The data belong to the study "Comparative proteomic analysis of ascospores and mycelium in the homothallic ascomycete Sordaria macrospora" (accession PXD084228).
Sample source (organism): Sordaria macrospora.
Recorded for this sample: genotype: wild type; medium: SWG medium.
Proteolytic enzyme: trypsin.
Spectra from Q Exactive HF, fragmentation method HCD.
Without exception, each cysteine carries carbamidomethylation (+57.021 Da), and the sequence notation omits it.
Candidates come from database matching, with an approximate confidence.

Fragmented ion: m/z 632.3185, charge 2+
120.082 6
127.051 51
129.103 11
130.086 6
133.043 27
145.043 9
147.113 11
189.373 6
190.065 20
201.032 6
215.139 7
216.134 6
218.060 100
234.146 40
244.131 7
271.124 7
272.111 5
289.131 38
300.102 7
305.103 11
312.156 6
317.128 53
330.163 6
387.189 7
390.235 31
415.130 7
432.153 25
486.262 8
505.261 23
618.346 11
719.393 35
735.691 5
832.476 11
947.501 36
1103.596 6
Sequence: CGVDLTLDGVSK
Confidence: near certain, 99%
Modified residues: only the fixed ones | Molecular formula: C52H90N14O20S | Precursor mass error: +3.8 ppm | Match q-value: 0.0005 | Protein match: Phosphoribosylformylglycinamidine synthase (SMACR_03769, A0A8S8ZIR4) | Observed mass: 1262.622 Da | Residues whose order the peaks leave open: G9-V10
Peak identities: 218.060 b2 | 317.128 b3 | 234.146 y2 | 289.131 a3 | 947.501 y9 | 719.393 y7 | 390.235 y4 | 133.043 a1 | 432.153 b4 | 505.261 y5 | 190.065 a2 | 832.476 y8 | 129.103 y1-H2O | 147.113 y1 | 618.346 y6 | 215.139 LT internal | 244.131 GVS internal | 387.189 TLDG internal | 216.134 y2-H2O | 1103.596 y11 | 330.163 DLT internal | 312.156 DLT-H2O internal | 130.086 y1-NH3